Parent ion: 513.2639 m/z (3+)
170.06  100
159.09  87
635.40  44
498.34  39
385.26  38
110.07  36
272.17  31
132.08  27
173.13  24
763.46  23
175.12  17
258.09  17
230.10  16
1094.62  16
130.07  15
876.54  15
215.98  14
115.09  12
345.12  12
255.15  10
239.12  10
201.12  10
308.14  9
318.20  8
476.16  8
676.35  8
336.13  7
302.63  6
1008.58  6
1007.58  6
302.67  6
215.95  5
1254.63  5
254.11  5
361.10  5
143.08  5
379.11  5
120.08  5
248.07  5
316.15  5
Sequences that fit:
#1 WPC(cam)SMLQHILPR, high, 99%
Chemical formula: C69H108N20O16S2 | Error: +0.3 ppm | Matched intensity: 63% | Cleavages seen: 11 of 11 | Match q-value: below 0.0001 | Protein match: Alpha-1,4 glucan phosphorylase (EmuJ_000501600, A0A068Y3L6) | Location: 384-395 | Species: Echinococcus multilocularis | Precursor neutral mass: 1536.770 Da
Annotation: 110.07 is imm. H, 159.09 is imm. W, 175.12 is y1, 230.10 is internal-PC(cam)-CO, 248.07 is internal-C(cam)S, 255.15 is y2-NH3, 258.09 is internal-PC(cam), 272.17 is y2, 318.20 is y5++, 345.12 is internal-PC(cam)S, 361.10 is internal-C(cam)SM-H2O, 379.11 is internal-C(cam)SM, 385.26 is y3, 476.16 is internal-PC(cam)SM, 498.34 is y4, 635.40 is y5, 676.35 is y11++, 763.46 is y6, 876.54 is y7, 1007.58 is y8, 1008.58 is y8 M+1, 1094.62 is y9, 1254.63 is y10

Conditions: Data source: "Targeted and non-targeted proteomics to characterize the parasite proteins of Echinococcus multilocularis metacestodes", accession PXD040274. The sample comes from Echinococcus multilocularis. Experimental condition: material: metacestode vesicle tissue; method: nanoLC C18, Q Exactive, data-dependent label-free. Digestion: trypsin. Acquired with HCD fragmentation.